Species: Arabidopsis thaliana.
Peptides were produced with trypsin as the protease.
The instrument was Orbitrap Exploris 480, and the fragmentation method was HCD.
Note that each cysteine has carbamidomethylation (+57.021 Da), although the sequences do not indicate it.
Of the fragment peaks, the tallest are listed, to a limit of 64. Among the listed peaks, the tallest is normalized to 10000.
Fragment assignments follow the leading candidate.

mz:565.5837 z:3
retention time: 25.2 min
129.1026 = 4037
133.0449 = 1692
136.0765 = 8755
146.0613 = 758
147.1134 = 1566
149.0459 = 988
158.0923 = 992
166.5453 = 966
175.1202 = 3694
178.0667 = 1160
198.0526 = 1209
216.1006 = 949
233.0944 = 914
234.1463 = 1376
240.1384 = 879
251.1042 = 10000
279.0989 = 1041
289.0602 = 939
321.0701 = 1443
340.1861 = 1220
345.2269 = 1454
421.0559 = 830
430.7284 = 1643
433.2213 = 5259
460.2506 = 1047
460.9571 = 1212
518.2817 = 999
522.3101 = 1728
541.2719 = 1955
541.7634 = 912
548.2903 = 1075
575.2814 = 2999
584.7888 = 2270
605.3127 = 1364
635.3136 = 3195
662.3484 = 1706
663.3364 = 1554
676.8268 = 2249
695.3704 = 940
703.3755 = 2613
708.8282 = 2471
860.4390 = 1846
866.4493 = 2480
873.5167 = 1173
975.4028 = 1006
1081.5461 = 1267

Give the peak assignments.
y1: 175.1202
y3: 345.2269
y4: 460.2506
y5: 575.2814
y6: 703.3755
y7: 866.4493
y9: 1081.5461
y9^2: 541.2719
y10^2: 584.7888
y11^2: 635.3136
y12^2: 708.8282
b2: 279.0989
y1-NH3: 158.0923
y12-CH4SO^2: 676.8268
a2: 251.1042
int. SQ: 216.1006
Imm-Y: 136.0765

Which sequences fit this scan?
DYM[+15.9949]TSSQYKDDVAR 99%

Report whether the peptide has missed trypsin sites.
n = 1; after K9.

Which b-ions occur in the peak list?
b2.

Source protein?
(thale cress) hypothetical protein (AXX17_At1g03340, A0A178WEF3), residues 83 to 96.